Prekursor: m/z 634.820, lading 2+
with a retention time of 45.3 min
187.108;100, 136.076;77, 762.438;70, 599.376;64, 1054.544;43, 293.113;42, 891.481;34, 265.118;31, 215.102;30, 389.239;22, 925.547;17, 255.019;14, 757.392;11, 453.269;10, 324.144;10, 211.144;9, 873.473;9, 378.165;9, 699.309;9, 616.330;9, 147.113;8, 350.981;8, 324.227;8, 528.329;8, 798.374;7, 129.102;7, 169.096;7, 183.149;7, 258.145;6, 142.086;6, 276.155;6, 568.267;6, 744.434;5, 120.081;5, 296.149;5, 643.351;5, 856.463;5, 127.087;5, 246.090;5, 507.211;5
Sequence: DVYEYPILEK
Assignment confidence: confident, 99%
Modifications: none | Calculated mass: 1267.6336 Da | Share of listed intensity explained: 81% | Backbone bonds with an ion: 7 of 9 | Order not fixed by the main ion series: D1-V2, P6-I7
Fragment matches:
mz,ion
147.11,y1 +K
276.16,y2 +E
389.24,y3 +L
599.38,y5 +PI
762.44,y6 +Y
891.48,y7 +E
1054.54,y8 +Y
215.10,b2 +DV
378.17,b3 +Y
507.21,b4 +E
129.10,y1-H2O
258.15,y2-H2O
744.43,y6-H2O
873.47,y7-H2O
187.11,a2
183.15,internal-PI-CO
211.14,internal-PI
265.12,internal-YE-CO
293.11,internal-YE
324.23,internal-PIL
453.27,internal-PILE
136.08,Y immonium

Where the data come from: Organism: Homo sapiens. Method used for fragmentation: HCD.